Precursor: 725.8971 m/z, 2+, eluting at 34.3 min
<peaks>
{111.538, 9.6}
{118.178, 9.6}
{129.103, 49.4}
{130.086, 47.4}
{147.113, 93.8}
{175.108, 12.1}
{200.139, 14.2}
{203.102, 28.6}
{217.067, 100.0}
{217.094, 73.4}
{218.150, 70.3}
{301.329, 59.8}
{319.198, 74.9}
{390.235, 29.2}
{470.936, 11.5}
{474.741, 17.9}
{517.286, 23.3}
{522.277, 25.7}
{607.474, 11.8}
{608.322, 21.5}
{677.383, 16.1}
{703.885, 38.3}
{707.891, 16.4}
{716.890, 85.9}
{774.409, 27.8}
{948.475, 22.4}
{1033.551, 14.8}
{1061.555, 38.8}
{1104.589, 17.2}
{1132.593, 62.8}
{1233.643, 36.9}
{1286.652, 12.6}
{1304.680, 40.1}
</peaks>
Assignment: TTSASRAVSSLATAK [0.99]
Elemental formula: C59H107N19O23
Mass error: +0.6 ppm
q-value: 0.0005
Organism: Mus musculus
Measured neutral mass: 1449.780 Da
Peak labels: 147.113 is y1 | 716.890 is parent-H2O++ | 319.198 is y3 | 218.150 is y2 | 1132.593 is b12 | 129.103 is y1-H2O | 130.086 is y1-NH3 | 1304.680 is b14 | 1061.555 is b11 | 1233.643 is b13 | 390.235 is y4 | 203.102 is b2 | 774.409 is b8 | 522.277 is b11-H2O++ | 948.475 is b10 | 608.322 is b13-H2O++ | 474.741 is b10++ | 677.383 is y7 | 200.139 is y2-H2O | 175.108 is a2

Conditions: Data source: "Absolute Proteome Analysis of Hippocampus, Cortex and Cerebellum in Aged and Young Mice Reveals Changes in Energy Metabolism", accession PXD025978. Source species: Mus musculus. Conditions of this sample: strain: C57BL/10J; extract: SDS lysate, MED FASP LysC and trypsin digest. Digested with trypsin. Instrument used: Q Exactive HF. Fragmentation used: HCD.